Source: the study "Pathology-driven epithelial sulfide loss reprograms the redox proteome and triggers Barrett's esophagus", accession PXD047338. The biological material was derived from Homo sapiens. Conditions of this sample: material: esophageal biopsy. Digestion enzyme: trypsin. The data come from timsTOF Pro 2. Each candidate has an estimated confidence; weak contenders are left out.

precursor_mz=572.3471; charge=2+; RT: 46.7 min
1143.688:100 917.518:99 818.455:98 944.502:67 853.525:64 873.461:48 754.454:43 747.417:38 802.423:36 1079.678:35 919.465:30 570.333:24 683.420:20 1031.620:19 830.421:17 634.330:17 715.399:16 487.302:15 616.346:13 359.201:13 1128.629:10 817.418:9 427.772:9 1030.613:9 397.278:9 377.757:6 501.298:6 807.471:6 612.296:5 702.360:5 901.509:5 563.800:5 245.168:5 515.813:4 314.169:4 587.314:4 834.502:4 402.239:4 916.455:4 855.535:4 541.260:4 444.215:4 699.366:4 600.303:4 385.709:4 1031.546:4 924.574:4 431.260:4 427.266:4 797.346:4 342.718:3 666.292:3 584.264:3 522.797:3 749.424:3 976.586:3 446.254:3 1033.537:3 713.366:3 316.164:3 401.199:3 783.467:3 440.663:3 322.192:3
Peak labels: y3 (359.201); b4 (397.278); y4 (487.302); y9 2+ (515.813); y5-CH4SO (570.333); y5 (634.330); y6-CH4SO (683.420); y6 (747.417); y7-CH4SO (754.454); y7 (818.455); y8-CH4SO (853.525); y8 (917.518); y9 (1030.613); prec (1143.688)
Proposed sequence: LIVALM(+15.99)KPSR
Probability correct: 0.99
Molecular formula: C51H94N14O13S
Theoretical neutral mass: 1142.6846 Da
Precursor mass error: -4.3 ppm
Bonds covered: 7 of 9
From protein: Annexin A5 (ANXA5, P08758)
Position in protein: 80-89
Residues whose order the peaks leave open: P8-R10